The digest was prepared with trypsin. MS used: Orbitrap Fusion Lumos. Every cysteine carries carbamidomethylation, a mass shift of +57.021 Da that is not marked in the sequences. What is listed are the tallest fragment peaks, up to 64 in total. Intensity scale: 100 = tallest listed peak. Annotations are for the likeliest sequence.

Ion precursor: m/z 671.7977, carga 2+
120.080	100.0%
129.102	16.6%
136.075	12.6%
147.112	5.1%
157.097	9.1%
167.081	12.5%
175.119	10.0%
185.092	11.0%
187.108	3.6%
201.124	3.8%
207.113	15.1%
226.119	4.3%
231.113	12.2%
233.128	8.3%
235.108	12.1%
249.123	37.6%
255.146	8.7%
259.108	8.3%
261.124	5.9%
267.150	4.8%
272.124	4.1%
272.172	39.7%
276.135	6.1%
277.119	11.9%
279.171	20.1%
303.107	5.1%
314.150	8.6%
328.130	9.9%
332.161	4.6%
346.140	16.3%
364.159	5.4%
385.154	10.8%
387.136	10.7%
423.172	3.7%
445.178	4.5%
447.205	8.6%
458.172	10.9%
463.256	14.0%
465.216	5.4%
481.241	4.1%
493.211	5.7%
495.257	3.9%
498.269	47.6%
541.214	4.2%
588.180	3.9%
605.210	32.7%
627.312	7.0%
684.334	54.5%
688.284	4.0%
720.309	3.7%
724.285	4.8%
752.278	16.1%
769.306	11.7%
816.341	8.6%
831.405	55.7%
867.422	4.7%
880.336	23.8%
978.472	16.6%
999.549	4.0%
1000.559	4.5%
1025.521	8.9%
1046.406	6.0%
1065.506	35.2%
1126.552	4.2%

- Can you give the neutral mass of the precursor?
  1341.581 Da, where the mass equals 2 times (m/z − 1.00728).

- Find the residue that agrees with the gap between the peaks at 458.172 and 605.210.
  The observed gap, 147.038, agrees with the residue mass of methionine (M) with oxidation, 147.035.

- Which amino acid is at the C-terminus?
  L/I (leucine or isoleucine).

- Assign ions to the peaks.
  279.171,y2 +FL
463.256,y4 +PS
387.136,b3 +CPE
458.172,b4 +A
605.210,b5 +M(+15.99)
752.278,b6 +F
880.336,b7 +Q
688.284,b6-CH4SO
816.341,b7-CH4SO
1046.406,b9-H2O
724.285,a6
314.150,int. PSF-H2O
332.161,int. PSF
423.172,int. M(+15.99)FQ
445.178,int. PEAM(+15.99)
720.309,int. PEAM(+15.99)FQ
120.080,imm F

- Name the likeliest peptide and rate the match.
  CPEAM(+15.99)FQPSFL
Confidence: 0.99